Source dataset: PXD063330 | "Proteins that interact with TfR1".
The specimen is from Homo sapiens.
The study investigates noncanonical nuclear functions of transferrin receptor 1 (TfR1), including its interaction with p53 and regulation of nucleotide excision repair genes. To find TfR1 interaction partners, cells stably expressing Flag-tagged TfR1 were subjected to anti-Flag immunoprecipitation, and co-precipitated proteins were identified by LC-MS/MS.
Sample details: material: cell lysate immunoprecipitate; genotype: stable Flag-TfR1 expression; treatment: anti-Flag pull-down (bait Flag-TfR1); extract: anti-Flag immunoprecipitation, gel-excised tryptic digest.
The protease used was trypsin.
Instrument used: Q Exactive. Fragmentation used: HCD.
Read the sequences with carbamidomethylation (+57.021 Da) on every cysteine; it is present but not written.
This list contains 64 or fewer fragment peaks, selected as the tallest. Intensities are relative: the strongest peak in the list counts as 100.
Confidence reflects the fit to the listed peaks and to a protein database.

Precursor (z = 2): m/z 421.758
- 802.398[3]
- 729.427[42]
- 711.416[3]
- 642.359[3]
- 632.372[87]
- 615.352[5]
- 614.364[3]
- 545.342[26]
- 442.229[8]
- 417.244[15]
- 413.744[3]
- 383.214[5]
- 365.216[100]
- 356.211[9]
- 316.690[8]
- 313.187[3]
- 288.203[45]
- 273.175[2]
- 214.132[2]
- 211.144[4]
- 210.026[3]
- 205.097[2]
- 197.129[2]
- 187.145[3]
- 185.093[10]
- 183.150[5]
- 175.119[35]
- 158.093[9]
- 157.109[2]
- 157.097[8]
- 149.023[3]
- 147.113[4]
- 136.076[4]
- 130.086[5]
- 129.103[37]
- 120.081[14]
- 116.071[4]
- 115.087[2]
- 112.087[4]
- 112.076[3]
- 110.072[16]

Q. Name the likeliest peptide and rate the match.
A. IPSKELR, very strong

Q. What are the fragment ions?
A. 112.087 [immonium R-NH3] | 157.097 [internal-PS-CO] | 157.109 [y1-H2O] | 158.093 [y1-NH3] | 175.119 [y1] | 183.150 [a2] | 185.093 [internal-PS] | 211.144 [b2] | 273.175 [y4 2+] | 288.203 [y2] | 313.187 [internal-PSK] | 316.690 [y5 2+] | 356.211 [y6-H2O 2+] | 365.216 [y6 2+] | 417.244 [y3] | 442.229 [internal-PSKE] | 545.342 [y4] | 614.364 [y5-H2O] | 615.352 [y5-NH3] | 632.372 [y5] | 711.416 [y6-H2O] | 729.427 [y6]

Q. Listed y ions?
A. y1, y2, y3, y4, y5 and y6.

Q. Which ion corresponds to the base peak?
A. The m/z 365.216 peak is y6 2+, meaning the last 6 residues (PSKELR), charge 2+.

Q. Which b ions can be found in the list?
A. b2.